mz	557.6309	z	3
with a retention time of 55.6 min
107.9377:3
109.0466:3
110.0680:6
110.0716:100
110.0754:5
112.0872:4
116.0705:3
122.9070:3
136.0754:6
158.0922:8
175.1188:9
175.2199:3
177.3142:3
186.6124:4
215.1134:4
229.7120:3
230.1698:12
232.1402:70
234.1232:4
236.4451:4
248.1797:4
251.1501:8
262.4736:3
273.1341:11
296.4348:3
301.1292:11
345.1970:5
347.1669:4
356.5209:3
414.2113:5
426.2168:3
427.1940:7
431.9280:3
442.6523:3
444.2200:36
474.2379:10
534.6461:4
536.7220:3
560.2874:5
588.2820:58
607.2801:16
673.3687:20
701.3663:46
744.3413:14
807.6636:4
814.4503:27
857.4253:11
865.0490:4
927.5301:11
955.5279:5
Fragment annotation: 175.1188 [y1 +R], 232.1402 [y2 +G], 347.1669 [y3 +D], 444.2200 [y4 +P], 607.2801 [y5 +Y], 744.3413 [y6 +H], 857.4253 [y7 +L], 345.1970 [b1 +[TMT6plex]-D], 474.2379 [b2 +E], 588.2820 [b3 +N], 701.3663 [b4 +L], 814.4503 [b5 +L], 927.5301 [b6 +L], 158.0922 [y1-17], 215.1134 [y2-17], 427.1940 [y4-17], 560.2874 [a3], 673.3687 [a4], 251.1501 [int. LH], 273.1341 [int. HY-28], 301.1292 [int. HY], 414.2113 [int. LHY], 110.0716 [Imm-H], 112.0872 [Imm-R-17], 136.0754 [Imm-Y], 230.1698 [tag ion]
Assignment: [TMT6plex]-DENLLLHYPDGR
Estimated confidence: 99%
Modifications: a TMT 6/10/11-plex tag on the N-terminus
Precursor mass error: +4.9 ppm
Bond coverage: 11 of 11
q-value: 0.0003
Source protein: Isoform 2 of Sarcalumenin (SRL, P13666-1)
Neutral mass: 1669.871 Da
Order not shown by the fragments: none

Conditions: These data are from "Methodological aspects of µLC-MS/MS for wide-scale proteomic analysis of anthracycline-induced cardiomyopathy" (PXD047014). The origin of the sample is Oryctolagus cuniculus. Sample details: strain: New Zealand White; material: left ventricular myocardium; tmt channels: daunorubicin-treated and saline control, 3 animals each. The enzyme used for digestion was trypsin. Precursors were fragmented using HCD; instrument: Q Exactive.